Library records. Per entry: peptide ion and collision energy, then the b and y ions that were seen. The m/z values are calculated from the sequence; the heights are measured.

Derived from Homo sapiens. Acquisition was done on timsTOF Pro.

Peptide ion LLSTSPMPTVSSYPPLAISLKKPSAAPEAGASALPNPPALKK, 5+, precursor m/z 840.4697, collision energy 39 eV
1334.78 <57> (y14)
1263.74 <7> (y13)
1206.72 <20> (y12)
1201.61 <49> (b12)
1135.68 <54> (y11)
1128.66 <46> (y23++)
1114.58 <27> (b11)
1008.07 <62> (y21++)
977.61 <48> (y9)
928.48 <22> (b9)
864.53 <33> (y8)
851.98 <67> (y18++)
816.46 <76> (y17++)
780.94 <77> (y16++)
767.48 <67> (y7)
732.41 <66> (y15++)
730.38 <43> (b7)
653.43 <100> (y6)
632.37 <76> (y13++)
556.38 <78> (y5)
502.29 <63> (b5)
459.33 <62> (y4)
432.77 <94> (y8++)
275.21 <61> (y2)
227.18 <100> (b2)

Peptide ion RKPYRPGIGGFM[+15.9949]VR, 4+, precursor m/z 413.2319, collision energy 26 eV
682.33 <80> (y6)
625.31 <85> (y5)
615.35 <81> (b11++)
568.29 <51> (y4)
545.32 <59> (b4)
541.81 <83> (b10++)
513.30 <43> (b9++)
428.25 <66> (b7++)
421.22 <87> (y3)
351.21 <100> (b5++)
285.20 <47> (b2)
274.19 <73> (y2)

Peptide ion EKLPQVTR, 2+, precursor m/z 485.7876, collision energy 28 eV
796.46 <14> (b7)
713.43 <40> (y6)
695.41 <13> (b6)
600.35 <100> (y5)
596.34 <20> (b5)
503.29 <19> (y4)
375.24 <24> (y3)
371.23 <39> (b3)
276.17 <17> (y2)
258.14 <20> (b2)

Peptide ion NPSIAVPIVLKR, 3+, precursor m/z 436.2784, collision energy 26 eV
1095.72 <10> (y10)
895.61 <26> (y8)
824.57 <48> (y7)
725.50 <41> (y6)
628.45 <65> (y5)
582.32 <100> (b6)
515.37 <31> (y4)
483.26 <23> (b5)
448.31 <40> (y8++)
416.30 <39> (y3)
412.22 <52> (b4)
363.26 <71> (y6++)
303.21 <25> (y2)
299.14 <43> (b3)

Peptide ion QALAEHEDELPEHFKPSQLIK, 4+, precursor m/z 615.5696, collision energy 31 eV
1226.69 <15> (y10)
1097.65 <39> (y9)
979.97 <42> (b17++)
960.59 <45> (y8)
905.47 <27> (y15++)
840.95 <65> (y14++)
813.52 <42> (y7)
779.37 <50> (b7)
750.34 <47> (b13++)
685.42 <100> (y6)
662.37 <66> (y11++)
650.33 <66> (b6)
588.37 <45> (y5)
549.33 <53> (y9++)
513.27 <42> (b5)
373.28 <48> (y3)
343.22 <96> (y6++)
260.20 <50> (y2)

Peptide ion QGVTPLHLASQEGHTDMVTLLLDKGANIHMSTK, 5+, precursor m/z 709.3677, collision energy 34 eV
1201.60 <3> (y11)
1086.57 <19> (y10)
1044.55 <41> (y19++)
1001.99 <59> (b19++)
994.02 <10> (y18++)
958.48 <19> (y9)
951.46 <38> (b18++)
936.51 <19> (y17++)
870.99 <29> (y16++)
830.42 <33> (y7)
821.45 <13> (y15++)
770.93 <21> (y14++)
733.40 <30> (b7)
716.38 <22> (y6)
714.39 <22> (y13++)
657.85 <22> (y12++)
631.33 <34> (b12++)
603.29 <37> (y5)
601.30 <42> (y11++)
596.34 <25> (b6)
543.79 <37> (y10++)
502.78 <26> (b10++)
466.23 <56> (y4)
451.23 <32> (y8++)
367.20 <27> (b7++)
358.69 <100> (y6++)
335.19 <19> (y3)
285.16 <32> (b3)
248.16 <37> (y2)

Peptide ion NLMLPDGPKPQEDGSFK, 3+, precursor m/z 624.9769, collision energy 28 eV
1189.58 <20> (y11)
1132.56 <28> (y10)
907.42 <47> (y8)
879.94 <39> (y16++)
823.40 <77> (y15++)
810.36 <23> (y7)
757.88 <24> (y14++)
701.34 <100> (y13++)
684.34 <35> (b6)
595.30 <73> (y11++)
566.79 <10> (y10++)
553.26 <32> (y5)
518.26 <46> (y9++)
472.26 <30> (b4)
454.21 <40> (y8++)
438.23 <37> (y4)
359.17 <29> (b3)
294.18 <38> (y2)
228.13 <29> (b2)

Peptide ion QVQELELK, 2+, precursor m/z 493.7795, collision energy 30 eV
858.49 <46> (y7)
759.42 <100> (y6)
631.37 <55> (y5)
502.32 <57> (y4)
389.24 <70> (y3)
260.20 <99> (y2)

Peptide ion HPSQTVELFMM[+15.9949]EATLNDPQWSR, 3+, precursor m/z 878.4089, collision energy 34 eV
1446.64 <39> (b12)
1187.58 <24> (y10)
1170.56 <19> (b10)
1116.54 <43> (y9)
1039.52 <32> (b9)
1015.50 <47> (y8)
902.41 <38> (y7)
892.45 <31> (b8)
871.39 <23> (y14++)
866.41 <61> (b15++)
809.87 <100> (b14++)
788.37 <34> (y6)
779.37 <39> (b7)
759.34 <79> (b13++)
723.82 <30> (b12++)
673.34 <50> (y5)
659.30 <50> (b11++)
650.33 <45> (b6)
585.78 <68> (b10++)
576.29 <46> (y4)
558.78 <56> (y9++)
551.26 <7> (b5)
520.26 <68> (b9++)
508.25 <46> (y8++)
446.73 <81> (b8++)
262.15 <94> (y2)
235.12 <60> (b2)

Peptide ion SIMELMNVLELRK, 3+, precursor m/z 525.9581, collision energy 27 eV
1115.66 <15> (y9)
1002.58 <37> (y8)
871.54 <59> (y7)
757.49 <100> (y6)
688.38 <91> (y11++)
658.42 <39> (y5)
622.86 <74> (y10++)
545.34 <88> (y4)
501.79 <40> (y8++)
461.21 <76> (b4)
416.30 <99> (y3)

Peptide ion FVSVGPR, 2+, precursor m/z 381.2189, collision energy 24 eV
614.36 <18> (y6)
515.29 <100> (y5)
428.26 <16> (y4)
334.18 <10> (b3)
329.19 <9> (y3)
247.14 <10> (b2)

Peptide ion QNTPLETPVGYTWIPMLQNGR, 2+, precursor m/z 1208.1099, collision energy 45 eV
1487.72 <22> (b13)
1301.64 <31> (b12)
1215.63 <72> (y10)
1200.59 <77> (b11)
1114.58 <75> (y9)
1037.53 <39> (b10)
980.50 <86> (b9)
928.50 <68> (y8)
815.42 <83> (y7)
784.38 <85> (b7)
683.34 <67> (b6)
587.33 <82> (y5)
554.29 <75> (b5)
474.24 <71> (y4)
346.18 <55> (y3)
344.16 <100> (b3)
243.11 <82> (b2)

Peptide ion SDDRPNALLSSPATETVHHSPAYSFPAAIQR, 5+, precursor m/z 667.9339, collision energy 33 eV
1142.55 <48> (b22++)
1069.53 <42> (b10)
889.49 <32> (y8)
655.39 <36> (y6)
558.34 <57> (y5)
416.26 <63> (y3)
401.73 <100> (y7++)
244.15 <6> (y4++)